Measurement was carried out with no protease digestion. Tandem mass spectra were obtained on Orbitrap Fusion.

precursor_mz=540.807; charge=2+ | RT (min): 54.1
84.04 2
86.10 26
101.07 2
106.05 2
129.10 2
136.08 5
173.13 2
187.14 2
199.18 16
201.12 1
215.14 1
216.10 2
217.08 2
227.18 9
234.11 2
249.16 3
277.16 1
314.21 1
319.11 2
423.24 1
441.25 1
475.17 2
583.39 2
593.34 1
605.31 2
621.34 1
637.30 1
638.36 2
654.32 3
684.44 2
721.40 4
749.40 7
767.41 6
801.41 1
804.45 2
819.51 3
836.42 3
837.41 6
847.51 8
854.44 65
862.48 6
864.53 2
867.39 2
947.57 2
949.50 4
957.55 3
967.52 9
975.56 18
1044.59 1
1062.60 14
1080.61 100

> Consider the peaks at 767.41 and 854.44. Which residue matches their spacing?
They sit 87.03 apart, and that matches serine (S) (residue mass 87.03).

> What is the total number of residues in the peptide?
9 residues long.

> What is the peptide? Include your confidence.
LLSLRTYQS
Confidence in the match: confident, 99%

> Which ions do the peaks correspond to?
1080.61 is parent, 854.44 is y7, 86.10 is imm L/I, 975.56 is b8, 199.18 is a2, 227.18 is b2, 967.52 is y8, 847.51 is b7, 749.40 is y6-H2O, 767.41 is y6, 837.41 is y7-NH3, 136.08 is imm Y, 949.50 is y8-H2O, 957.55 is b8-H2O, 654.32 is y5, 836.42 is y7-H2O, 819.51 is a7, 947.57 is a8, 583.39 is b5, 216.10 is y2-H2O, 173.13 is internal LS-CO, 234.11 is y2, 84.04 is imm Q-NH3, 217.08 is y2-NH3, 101.07 is imm Q, 684.44 is b6, 106.05 is y1, 314.21 is b3, 201.12 is internal LS, 637.30 is y5-NH3

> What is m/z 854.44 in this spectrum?
Ion: y7. m/z: 854.44. Corresponds to the last 7 residues (SLRTYQS), charge 1+.

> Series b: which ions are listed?
b2, b3, b5, b6, b7 and b8.